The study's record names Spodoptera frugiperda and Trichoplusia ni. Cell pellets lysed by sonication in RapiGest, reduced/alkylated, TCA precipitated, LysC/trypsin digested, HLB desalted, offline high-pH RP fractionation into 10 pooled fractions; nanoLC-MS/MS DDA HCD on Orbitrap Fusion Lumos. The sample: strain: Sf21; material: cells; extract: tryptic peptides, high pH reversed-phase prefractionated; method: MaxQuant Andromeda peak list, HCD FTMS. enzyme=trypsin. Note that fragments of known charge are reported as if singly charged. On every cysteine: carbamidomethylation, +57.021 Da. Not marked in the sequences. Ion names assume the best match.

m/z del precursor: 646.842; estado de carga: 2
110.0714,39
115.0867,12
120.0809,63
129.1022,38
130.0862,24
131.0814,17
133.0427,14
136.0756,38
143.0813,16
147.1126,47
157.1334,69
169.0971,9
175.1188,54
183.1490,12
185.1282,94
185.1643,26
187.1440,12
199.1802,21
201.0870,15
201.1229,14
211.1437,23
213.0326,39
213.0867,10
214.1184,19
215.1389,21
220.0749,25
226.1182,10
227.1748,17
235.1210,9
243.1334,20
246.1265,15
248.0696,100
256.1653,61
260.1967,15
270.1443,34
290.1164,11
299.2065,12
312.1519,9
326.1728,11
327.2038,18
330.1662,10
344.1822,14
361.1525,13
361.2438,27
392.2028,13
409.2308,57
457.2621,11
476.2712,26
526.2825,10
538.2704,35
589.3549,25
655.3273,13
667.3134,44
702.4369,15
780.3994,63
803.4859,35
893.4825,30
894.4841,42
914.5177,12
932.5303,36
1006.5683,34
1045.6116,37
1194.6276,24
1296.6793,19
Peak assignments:
129.10  y1-H2O
130.09  y1-NH3
133.04  imm(C(cam))
147.11  y1
220.07  a2
248.07  b2
260.20  y2
326.17  LET-H2O internal
330.17  LDT internal
344.18  LET internal
361.15  b3
361.24  y3
457.26  LETL internal
476.27  y4
589.35  y5
702.44  y6
803.49  y7
914.52  y8-H2O
932.53  y8
1045.61  y9
Candidate peptides:
  SCLETLLDTIK | very strong, 99%
Modified residues: only the fixed ones
Molecular formula: C55H97N13O20S
Calculated monoisotopic mass: 1291.6694 Da
Neutral mass: 1291.669 Da